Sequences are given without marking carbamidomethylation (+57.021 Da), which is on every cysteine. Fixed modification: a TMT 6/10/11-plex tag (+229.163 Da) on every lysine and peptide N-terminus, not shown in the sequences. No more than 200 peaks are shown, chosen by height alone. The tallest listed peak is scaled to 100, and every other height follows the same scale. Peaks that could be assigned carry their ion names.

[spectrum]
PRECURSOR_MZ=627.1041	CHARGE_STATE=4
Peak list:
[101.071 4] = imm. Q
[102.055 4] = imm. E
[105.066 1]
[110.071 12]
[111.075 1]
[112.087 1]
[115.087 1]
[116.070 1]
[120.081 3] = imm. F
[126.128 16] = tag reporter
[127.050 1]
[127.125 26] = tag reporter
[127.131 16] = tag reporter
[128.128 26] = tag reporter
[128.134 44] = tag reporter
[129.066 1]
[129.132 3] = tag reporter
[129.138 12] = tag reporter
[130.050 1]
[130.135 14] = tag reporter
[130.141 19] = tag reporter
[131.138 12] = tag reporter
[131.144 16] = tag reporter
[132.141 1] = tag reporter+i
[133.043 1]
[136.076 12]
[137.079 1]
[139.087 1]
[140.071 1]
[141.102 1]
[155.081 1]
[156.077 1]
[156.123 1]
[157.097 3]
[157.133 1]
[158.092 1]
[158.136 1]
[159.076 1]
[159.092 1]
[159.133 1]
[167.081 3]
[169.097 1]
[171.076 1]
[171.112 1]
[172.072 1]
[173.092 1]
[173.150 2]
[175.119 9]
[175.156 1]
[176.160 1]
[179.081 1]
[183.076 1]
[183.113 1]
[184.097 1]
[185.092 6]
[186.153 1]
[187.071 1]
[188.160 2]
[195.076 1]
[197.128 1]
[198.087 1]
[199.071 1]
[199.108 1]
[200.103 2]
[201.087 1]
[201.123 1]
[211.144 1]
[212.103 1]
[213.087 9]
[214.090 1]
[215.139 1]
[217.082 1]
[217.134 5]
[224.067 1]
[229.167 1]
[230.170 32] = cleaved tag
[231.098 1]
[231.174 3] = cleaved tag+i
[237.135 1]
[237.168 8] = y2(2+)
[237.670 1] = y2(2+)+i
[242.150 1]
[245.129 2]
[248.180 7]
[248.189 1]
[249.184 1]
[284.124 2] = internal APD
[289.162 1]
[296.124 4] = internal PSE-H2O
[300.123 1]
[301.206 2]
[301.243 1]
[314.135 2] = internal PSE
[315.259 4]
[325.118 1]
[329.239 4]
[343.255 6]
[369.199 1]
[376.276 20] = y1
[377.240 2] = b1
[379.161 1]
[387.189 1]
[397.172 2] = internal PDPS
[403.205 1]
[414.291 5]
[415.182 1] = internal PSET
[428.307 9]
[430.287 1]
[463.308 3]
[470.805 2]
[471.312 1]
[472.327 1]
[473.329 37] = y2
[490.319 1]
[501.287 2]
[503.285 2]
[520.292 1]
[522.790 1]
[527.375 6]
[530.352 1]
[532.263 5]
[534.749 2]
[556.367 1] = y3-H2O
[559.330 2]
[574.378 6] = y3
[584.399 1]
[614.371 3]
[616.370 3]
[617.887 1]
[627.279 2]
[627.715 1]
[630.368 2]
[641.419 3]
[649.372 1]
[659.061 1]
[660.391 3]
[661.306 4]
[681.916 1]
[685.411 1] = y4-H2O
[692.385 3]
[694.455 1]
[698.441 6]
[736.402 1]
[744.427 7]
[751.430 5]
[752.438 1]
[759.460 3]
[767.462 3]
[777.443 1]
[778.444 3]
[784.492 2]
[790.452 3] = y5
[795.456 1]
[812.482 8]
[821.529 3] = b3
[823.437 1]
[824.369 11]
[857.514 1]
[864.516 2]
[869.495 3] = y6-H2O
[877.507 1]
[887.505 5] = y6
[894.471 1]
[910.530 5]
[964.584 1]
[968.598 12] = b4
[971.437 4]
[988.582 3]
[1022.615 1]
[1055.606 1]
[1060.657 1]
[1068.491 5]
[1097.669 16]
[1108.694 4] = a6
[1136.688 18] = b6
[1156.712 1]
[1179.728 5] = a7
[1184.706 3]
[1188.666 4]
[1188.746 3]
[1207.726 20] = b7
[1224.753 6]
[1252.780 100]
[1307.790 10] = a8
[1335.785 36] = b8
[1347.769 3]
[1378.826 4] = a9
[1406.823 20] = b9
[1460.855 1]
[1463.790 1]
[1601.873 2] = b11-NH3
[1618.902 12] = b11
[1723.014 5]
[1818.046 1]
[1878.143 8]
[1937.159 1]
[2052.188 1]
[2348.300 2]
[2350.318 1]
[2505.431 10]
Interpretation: FSKFPAAQAPDPSETPK [0.99]
PTMs: only the fixed ones; Chemical formula: C107[13C]12H184N23[15N]3O32; Precursor mass error: -0.4 ppm; Explained intensity: 52%; Backbone bonds with an ion: 12 of 16; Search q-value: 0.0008; Protein match: Actin-binding LIM protein 1 (ABLIM1, O14639); Organism: Homo sapiens; Order not shown by the fragments: S2-K3, P5-A6, P10-D11, S13-E14

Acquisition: Sample origin: Homo sapiens. Conditions of this sample: material: esophageal biopsy; multiplexed: Barrett's esophagus, paired adjacent normal and non-Barrett's control biopsies. Peptides were produced with trypsin as the protease. Source instrument: Q Exactive HF-X. Fragment peaks have been charge-reduced to 1+ wherever their charge could be determined.